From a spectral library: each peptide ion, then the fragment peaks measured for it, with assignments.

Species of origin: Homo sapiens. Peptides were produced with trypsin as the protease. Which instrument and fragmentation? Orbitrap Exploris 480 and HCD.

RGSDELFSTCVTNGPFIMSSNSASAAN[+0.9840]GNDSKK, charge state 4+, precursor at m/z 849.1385
120.0809,1.00 [imm. F]
129.1024,0.29 [y1-H2O]
136.0760,0.15
147.1124,0.12 [y1]
155.0818,0.10 [internal GP]
171.0758,0.10
173.1278,0.08 [internal VT-CO]
175.0889,0.07
175.1199,0.13
185.1647,0.08
187.0531,0.08
201.1227,0.10 [internal VT]
213.0865,0.08
216.0977,0.10 [internal TN]
217.1344,0.10 [internal PF-CO]
228.4761,0.31
245.1287,0.15 [internal PF]
302.1489,0.11 [internal GPF]
358.2110,0.09 [internal PFI]
362.2386,0.08 [y3]
399.1647,0.08 [b4-NH3]
403.1985,0.16 [b7^2]
416.1902,0.12 [b4]
437.7046,0.09 [b8-H2O^2]
446.7096,0.10 [b8^2]
479.2262,0.17
479.7203,0.07
488.2400,0.19
488.7300,0.08 [b9-NH3^2]
530.7267,0.08
539.7337,0.32 [b10-H2O^2]
545.2302,0.26 [b5]
606.8204,0.22
613.2946,0.07
630.3209,0.09 [y6-H2O]
648.3348,0.29 [y6]
648.7949,0.13 [b12^2]
649.3299,0.12
658.3155,0.78 [b6]
676.3003,0.10 [y14^2]
719.8290,0.13 [y15^2]
728.3743,0.13
734.3252,0.19 [b14^2]
763.3603,0.19 [y7]
777.3838,0.14 [a7]
785.3435,0.24 [y16^2]
792.8932,0.11
793.3837,0.07
800.3722,0.08
805.3831,0.58 [b7]
805.7042,0.10
811.3823,0.08
833.3917,0.09
834.3924,0.27 [y8]
840.8981,0.08
841.4069,0.12
841.8817,0.18 [y17^2]
843.3995,0.10
854.4514,0.07
874.4024,0.18 [b8-H2O]
892.4182,0.19 [b8]
899.9235,0.09
905.4298,0.18 [y9]
915.4265,0.08 [y18^2]
963.9470,0.25 [y19^2]
975.4473,0.14 [b9-H2O]
992.4594,0.46 [y10]
1008.4709,0.09
1041.4563,0.11
1049.4890,0.19 [y21^2]
1058.5162,0.12
1059.4979,0.10
1062.4812,0.08
1063.4962,0.19 [y11]
1068.4893,0.10
1091.4974,0.12 [y22-NH3^2]
1093.5219,0.12
1096.4747,0.38 [b10]
1099.5189,0.21
1102.0007,0.10
1119.5334,0.11
1149.5367,0.09 [y23^2]
1150.5356,0.19 [y12]
1166.5287,0.10
1167.5337,0.12
1194.5786,0.07
1195.5513,0.20 [b11]
1196.5333,0.14
1207.5632,0.16
1208.0809,0.15
1208.5657,0.16
1212.6362,0.35
1216.5494,0.08
1264.5634,0.09 [y13]
1349.5869,0.08
1350.5815,0.17
1351.5895,0.22 [y14]
1438.6464,0.33 [y15]
1467.6370,0.09 [b14]
1569.6835,0.36 [y16]
Probability: 0.98

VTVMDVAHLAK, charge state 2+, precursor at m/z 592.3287
120.0809,0.70
129.0663,0.14
129.1022,0.57 [y1-H2O]
130.0866,0.32 [y1-NH3]
131.0815,0.51
136.0758,0.70
141.0660,0.63
144.0654,0.22
147.1131,0.48 [y1]
158.0929,0.13
159.0766,0.40
159.0921,0.20
173.1282,0.57 [a2]
175.1189,0.57
180.1015,0.25
183.1130,0.39 [b2-H2O]
185.0925,0.16
187.1438,0.22
190.0532,0.86
192.1021,0.14
196.1444,0.13
197.1279,0.22
199.1799,0.25
200.1398,0.15 [y2-H2O]
201.0874,0.12
201.1234,0.97 [b2]
203.1031,0.17
214.1545,0.26
218.1500,0.31 [y2]
219.1130,0.16
223.1548,0.22
228.4536,0.32
228.4859,0.31
229.1197,0.20
231.0964,0.22
237.1238,0.14
242.1501,0.22
247.1083,0.13
251.1500,0.33
256.0929,0.63
261.1596,0.15
274.1031,0.22
282.1812,0.19 [b3-H2O]
283.1104,0.39
311.1035,0.26
315.1644,0.17
329.1914,0.14
332.1996,0.22
333.1627,0.16
340.1595,0.13
350.1434,0.24
355.2341,0.13
365.2170,0.13
368.1552,0.39
375.2025,0.25
376.1534,0.20
452.2484,0.38
458.3084,0.18
468.2930,0.14 [y4]
476.7653,0.36
489.2855,0.13
489.7452,0.14
516.2117,0.14
525.3123,0.14
526.3221,0.13
539.3320,0.13 [y5]
540.2688,0.16
551.2814,0.18
565.3323,0.16
579.2332,0.17
582.8466,0.17
587.3514,0.27
613.3504,0.16
621.8005,0.18
636.3705,0.21
663.3208,0.14
667.3235,0.13
702.3758,0.80
707.3267,1.00
708.3389,0.17
713.3901,0.15
714.3968,0.33
753.4256,0.26 [y7]
764.4292,0.20
804.4219,0.23
815.4611,0.80
820.4077,0.47
826.4747,0.16
827.4819,0.28
850.3959,0.13
884.4653,0.45 [y8]
921.4630,0.19
940.5611,0.16
941.5695,0.35
952.5128,0.19
978.4816,0.86
983.5316,0.22 [y9]
994.5144,0.27
1061.5181,0.13
1079.5330,0.68
Probability: 0.99

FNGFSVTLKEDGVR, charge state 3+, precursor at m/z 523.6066
120.0808,1.00 [imm. F]
129.1023,0.11
130.0652,0.02
130.0863,0.02
136.0760,0.02
141.1022,0.02
147.1131,0.05
158.0924,0.01 [y1-NH3]
159.0929,0.04
159.1125,0.07 [internal SV-CO]
165.1017,0.02
172.0724,0.04 [internal NG]
173.1291,0.01 [internal VT-CO]
175.0869,0.02
175.1190,0.07 [y1]
177.1022,0.08 [internal GF-CO]
183.0764,0.01
187.1078,0.12 [internal SV]
187.1440,0.03 [internal TL-CO]
197.1286,0.02 [internal TL-H2O]
201.1236,0.02 [internal VT]
205.0981,0.04 [internal GF]
207.1128,0.02
215.1025,0.02
215.1389,0.20 [internal TL]
216.1005,0.03
217.0972,0.12
226.0816,0.01
228.4699,0.09
234.1238,0.02 [a2]
242.1867,0.02 [internal LK]
243.1340,0.14
244.0932,0.04
245.0945,0.06 [b2-NH3]
260.1975,0.07
262.1189,0.06 [b2]
270.1084,0.03
270.1452,0.02 [internal SVT-H2O]
272.1749,0.01
274.1192,0.06 [internal GFS-H2O]
288.1552,0.03 [internal SVT]
292.1288,0.04 [internal GFS]
300.1701,0.03
302.1137,0.02 [b3-NH3]
319.1397,0.05 [b3]
331.1613,0.01
331.2086,0.15 [y3]
343.1577,0.02
343.6755,0.01 [y6-NH3^2]
352.1891,0.04 [y6^2]
369.1779,0.01
371.1345,0.02
373.1844,0.01
375.2232,0.04
388.1611,0.02
389.1448,0.02
408.7312,0.01 [y7^2]
414.1306,0.01
421.1868,0.04
429.2139,0.02 [y4-NH3]
431.1558,0.03
446.2365,0.05 [y4]
450.2499,0.01 [y8-H2O^2]
459.2550,0.09 [y8^2]
486.2567,0.01 [internal LKED]
504.2648,0.05
508.7880,0.03 [y9^2]
544.2348,0.03
545.2489,0.01
552.3068,0.09 [y10^2]
561.3326,0.03
575.2761,0.13 [y5]
589.2761,0.01
605.3779,0.04
625.8378,0.03 [y11^2]
654.3499,0.07 [y12^2]
659.3453,0.01
660.4078,0.05
661.4030,0.01
690.3445,0.11
693.8588,0.02
694.3397,0.01
702.8584,0.05 [y13-NH3^2]
703.3701,0.19 [y6]
704.3835,0.05
705.4409,0.02
711.3727,0.03 [y13^2]
716.3322,0.01
717.3372,0.02
718.3377,0.02
803.4156,0.12
805.4448,0.02
816.4596,0.12 [y7]
830.4243,0.03
831.4224,0.05
914.4594,0.02
917.5035,0.23 [y8]
932.4729,0.04
1016.5789,0.04 [y9]
1103.6044,0.08 [y10]
Probability: 0.99

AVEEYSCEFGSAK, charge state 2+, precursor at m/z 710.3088
120.0808,0.08 [imm. F]
129.0657,0.01
129.1022,0.19 [y1-H2O]
130.0864,0.04 [y1-NH3]
136.0756,0.34 [imm. Y]
143.1178,1.00 [a2]
147.1126,0.08 [y1]
157.0961,0.02
159.0762,0.01 [internal SA]
163.0532,0.01 [internal SC-CO]
167.0809,0.01
171.1127,0.59 [b2]
173.0379,0.01 [internal SC-H2O]
173.1282,0.02
175.1189,0.05
185.0920,0.01
191.0481,0.01 [internal SC]
195.0752,0.03
200.1397,0.02 [y2-H2O]
201.0861,0.01
201.1231,0.05 [y2-NH3]
213.0866,0.04
218.1498,0.06 [y2]
223.1075,0.04 [internal YS-CO]
226.1192,0.04
228.4695,0.06
229.1176,0.06 [internal VE]
231.0974,0.10 [internal EE-CO]
233.0602,0.01 [internal CE]
233.0910,0.01 [internal YS-H2O]
235.1185,0.03
241.0820,0.11 [internal EE-H2O]
244.1294,0.02
251.1021,0.03 [internal YS]
259.0920,0.19 [internal EE]
261.1595,0.02
265.1183,0.02 [internal EY-CO]
272.1617,0.01 [a3]
274.1879,0.02
289.1554,0.01
292.1283,0.02 [internal FGS]
293.1133,0.02 [internal EY]
300.1553,0.14 [b3]
305.1817,0.09 [y3]
320.0913,0.03 [internal SCE]
323.1348,0.01
344.1922,0.03 [y4-H2O]
358.1616,0.03 [internal VEE]
362.1422,0.01
362.2027,0.21 [y4]
376.1506,0.02
386.1529,0.02
401.2032,0.02 [a4]
404.1458,0.05 [internal EEY-H2O]
422.1539,0.03 [internal EEY]
429.1960,0.07 [b4]
455.1577,0.01
465.1406,0.01
467.1586,0.02 [internal SCEF]
473.1642,0.02
483.1515,0.02 [internal EYSC]
491.1759,0.02
491.2581,0.02 [y5-H2O]
496.2105,0.02 [y9^2]
509.1856,0.01 [internal EEYS]
509.2711,0.24 [y5]
524.1851,0.02
547.2368,0.02
576.1726,0.03
593.2003,0.02
594.1929,0.02
607.2394,0.01
612.2004,0.01
620.2988,0.03 [y6-H2O]
638.3140,0.10 [y6]
664.2371,0.02
701.3621,0.04
741.3249,0.22 [y7]
789.9343,0.02
794.3614,0.01
797.4041,0.02
810.3422,0.05 [y8-H2O]
816.3887,0.01
828.3532,0.58 [y8]
913.4393,0.13
927.9225,0.01
934.4584,0.02
973.3961,0.04
974.4150,0.01
991.4174,0.44 [y9]
1043.5321,0.03
1084.4480,0.01
1085.4103,0.01
1102.4521,0.08 [y10-H2O]
1120.4594,0.26 [y10]
1172.0828,0.01
1192.5596,0.01
1213.4829,0.02
1231.4924,0.09 [y11-H2O]
1249.5016,0.29 [y11]
Probability: 0.99